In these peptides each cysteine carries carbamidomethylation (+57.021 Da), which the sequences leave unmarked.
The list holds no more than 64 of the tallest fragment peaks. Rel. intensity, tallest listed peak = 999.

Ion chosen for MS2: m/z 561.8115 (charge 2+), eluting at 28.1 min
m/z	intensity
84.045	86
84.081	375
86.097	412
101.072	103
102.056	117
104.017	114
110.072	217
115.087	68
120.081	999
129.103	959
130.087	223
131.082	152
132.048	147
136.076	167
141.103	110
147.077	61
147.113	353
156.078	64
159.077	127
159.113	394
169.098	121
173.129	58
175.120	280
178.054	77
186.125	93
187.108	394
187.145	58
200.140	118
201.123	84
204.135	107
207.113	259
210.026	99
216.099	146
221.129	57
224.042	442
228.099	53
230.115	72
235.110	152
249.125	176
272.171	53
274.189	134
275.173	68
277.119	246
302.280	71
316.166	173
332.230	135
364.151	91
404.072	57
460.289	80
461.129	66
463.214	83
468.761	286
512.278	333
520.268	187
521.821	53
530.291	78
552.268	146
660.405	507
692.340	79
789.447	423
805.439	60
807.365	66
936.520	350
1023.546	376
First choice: VSFEVTQGKK
Confidence: confident, 99%
Mods: none
Monoisotopic mass: 1121.6081 Da
Precursor mass error: +0.3 ppm
Observed mass: 1121.608 Da
Order not shown by the fragments: V5-T6, G8-K9
Identified fragments:
84.045	86	imm E-H2O
84.081	375	imm K-NH3
86.097	412	?
101.072	103	imm Q
102.056	117	imm E
104.017	114	?
110.072	217	?
115.087	68	?
120.081	999	imm F
129.103	959	y1-H2O+
130.087	223	y1-NH3+
131.082	152	?
132.048	147	?
136.076	167	?
141.103	110	?
147.077	61	?
147.113	353	y1+
156.078	64	?
159.077	127	?
159.113	394	a2+
169.098	121	b2-H2O+
173.129	58	int(VT-CO)
175.120	280	?
178.054	77	?
186.125	93	int(GK)
187.108	394	b2+
187.145	58	?
200.140	118	?
201.123	84	int(VT)
204.135	107	?
207.113	259	int(SF-CO)
210.026	99	?
216.099	146	?
221.129	57	?
224.042	442	?
228.099	53	?
230.115	72	int(TQ)
235.110	152	int(SF)
249.125	176	int(FE-CO)
272.171	53	?
274.189	134	?
275.173	68	?
277.119	246	int(FE)
302.280	71	?
316.166	173	b3-H2O+
332.230	135	y3+
364.151	91	int(SFE)
404.072	57	?
460.289	80	y4+
461.129	66	?
463.214	83	b4+
468.761	286	y8++
512.278	333	y9++
520.268	187	?
521.821	53	?
530.291	78	?
552.268	146	?
660.405	507	y6+
692.340	79	?
789.447	423	y7+
805.439	60	?
807.365	66	?
936.520	350	y8+
1023.546	376	y9+

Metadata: The enzyme used for digestion was trypsin. Note that the data were acquired on Q Exactive HF-X with HCD fragmentation.